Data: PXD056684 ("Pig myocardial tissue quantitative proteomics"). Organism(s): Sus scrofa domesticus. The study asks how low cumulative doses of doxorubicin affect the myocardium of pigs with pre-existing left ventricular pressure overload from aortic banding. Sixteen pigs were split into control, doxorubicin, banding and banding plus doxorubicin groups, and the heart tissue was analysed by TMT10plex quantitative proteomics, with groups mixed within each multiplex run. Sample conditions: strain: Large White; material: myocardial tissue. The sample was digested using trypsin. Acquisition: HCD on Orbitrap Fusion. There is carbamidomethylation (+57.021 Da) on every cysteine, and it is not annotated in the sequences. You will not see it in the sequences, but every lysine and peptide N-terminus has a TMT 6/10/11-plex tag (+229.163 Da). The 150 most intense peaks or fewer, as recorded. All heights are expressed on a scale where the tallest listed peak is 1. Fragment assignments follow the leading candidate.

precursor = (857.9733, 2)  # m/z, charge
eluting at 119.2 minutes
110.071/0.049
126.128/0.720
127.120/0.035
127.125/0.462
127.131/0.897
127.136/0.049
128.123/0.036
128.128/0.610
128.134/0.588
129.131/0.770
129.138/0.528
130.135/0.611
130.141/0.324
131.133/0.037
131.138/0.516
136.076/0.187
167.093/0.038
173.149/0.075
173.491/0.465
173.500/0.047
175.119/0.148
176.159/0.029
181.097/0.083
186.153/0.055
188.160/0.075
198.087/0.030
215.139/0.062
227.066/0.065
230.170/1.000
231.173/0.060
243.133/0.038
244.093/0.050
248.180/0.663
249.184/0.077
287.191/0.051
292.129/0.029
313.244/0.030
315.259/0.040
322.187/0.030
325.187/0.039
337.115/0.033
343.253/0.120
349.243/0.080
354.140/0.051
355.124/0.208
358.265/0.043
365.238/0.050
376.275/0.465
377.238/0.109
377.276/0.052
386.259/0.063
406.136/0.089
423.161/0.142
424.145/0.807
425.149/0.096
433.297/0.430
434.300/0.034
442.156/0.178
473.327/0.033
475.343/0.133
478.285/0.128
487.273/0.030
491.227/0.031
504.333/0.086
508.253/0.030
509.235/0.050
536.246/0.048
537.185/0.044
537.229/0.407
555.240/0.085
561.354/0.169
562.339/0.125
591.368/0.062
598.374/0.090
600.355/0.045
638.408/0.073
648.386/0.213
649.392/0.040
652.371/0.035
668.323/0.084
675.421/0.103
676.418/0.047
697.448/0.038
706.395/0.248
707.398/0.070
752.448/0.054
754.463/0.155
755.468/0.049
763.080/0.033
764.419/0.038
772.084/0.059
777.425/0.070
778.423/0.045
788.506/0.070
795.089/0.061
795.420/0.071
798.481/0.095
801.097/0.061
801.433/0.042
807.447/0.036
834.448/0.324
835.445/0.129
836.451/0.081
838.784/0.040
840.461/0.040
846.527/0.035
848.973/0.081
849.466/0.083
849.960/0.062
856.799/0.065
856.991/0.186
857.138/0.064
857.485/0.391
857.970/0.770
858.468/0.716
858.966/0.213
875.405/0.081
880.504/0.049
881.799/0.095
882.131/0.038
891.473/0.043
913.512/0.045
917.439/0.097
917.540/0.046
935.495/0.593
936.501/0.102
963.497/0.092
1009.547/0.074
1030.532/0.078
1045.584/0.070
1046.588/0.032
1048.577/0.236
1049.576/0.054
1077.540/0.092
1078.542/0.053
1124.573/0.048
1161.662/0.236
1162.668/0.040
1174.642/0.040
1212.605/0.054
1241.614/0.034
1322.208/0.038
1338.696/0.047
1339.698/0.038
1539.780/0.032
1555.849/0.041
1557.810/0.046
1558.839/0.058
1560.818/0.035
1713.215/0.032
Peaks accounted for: y1 376.275, y2 475.343, y3 638.408, y4 752.448, y5 880.504, y6 1009.547, y7 1124.573, y9 1338.696, b1 377.238, b2 478.285, b3 591.368, b4 706.395, b6 963.497, b7 1077.540, y1-H2O 358.265, a1 349.243, a6 935.495, parent-H2O++ 848.973, parent++ 857.970, immonium Y 136.076, tag ion 230.170, tag reporter 126.128, tag reporter 127.120, tag reporter 127.125, tag reporter 127.131, tag reporter 127.136, tag reporter 128.123, tag reporter 128.128, tag reporter 128.134, tag reporter 129.131, tag reporter 129.138, tag reporter 130.135, tag reporter 130.141, tag reporter 131.133, tag reporter 131.138, tag ion isotope 231.173, y1 isotope 377.276, b4 isotope 707.398, parent++ isotope 858.468, parent++ 2nd isotope 858.966, a6 isotope 936.501, b7 isotope 1078.542, y9 isotope 1339.698
Sequences that fit:
* FTLDEQNYVK, probability 99%
Matched intensity: 53% | Order taken from the database: none